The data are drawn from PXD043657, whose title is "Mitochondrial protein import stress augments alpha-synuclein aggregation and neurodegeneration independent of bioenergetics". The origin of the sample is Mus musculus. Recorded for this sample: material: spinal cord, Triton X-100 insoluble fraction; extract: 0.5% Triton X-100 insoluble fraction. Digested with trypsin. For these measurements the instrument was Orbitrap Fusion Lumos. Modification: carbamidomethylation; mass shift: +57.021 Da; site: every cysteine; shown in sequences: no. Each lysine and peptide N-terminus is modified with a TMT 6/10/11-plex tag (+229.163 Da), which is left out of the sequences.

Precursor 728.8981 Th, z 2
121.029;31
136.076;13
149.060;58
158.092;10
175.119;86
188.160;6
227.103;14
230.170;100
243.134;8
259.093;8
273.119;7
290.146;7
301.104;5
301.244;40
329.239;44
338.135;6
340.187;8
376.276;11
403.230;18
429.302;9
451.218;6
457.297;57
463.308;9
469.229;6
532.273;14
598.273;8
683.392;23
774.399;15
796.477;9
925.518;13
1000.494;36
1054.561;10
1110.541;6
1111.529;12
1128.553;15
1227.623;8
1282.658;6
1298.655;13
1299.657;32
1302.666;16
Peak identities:
  158.092 y1-NH3
  175.119 y1
  227.103 int PE
  230.170 whole tag
  243.134 int EI
  259.093 int EE
  273.119 y2-NH3
  290.146 y2
  301.244 a1
  329.239 b1
  340.187 int PEI
  403.230 y3
  429.302 a2
  457.297 b2
  469.229 int PEIE
  532.273 y4
  598.273 int PEIEE
  683.392 b4
  774.399 y6
  796.477 b5
  925.518 b6
  1000.494 y8
  1054.561 b7
  1110.541 y9-H2O
  1111.529 y9-NH3
  1128.553 y9
Likeliest peptide: VQPEIEELDR (confidence 99%)
Mods: only the fixed ones
Precursor mass error: +3.0 ppm
Bond coverage: 8 of 9
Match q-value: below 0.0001
Organism: Mus musculus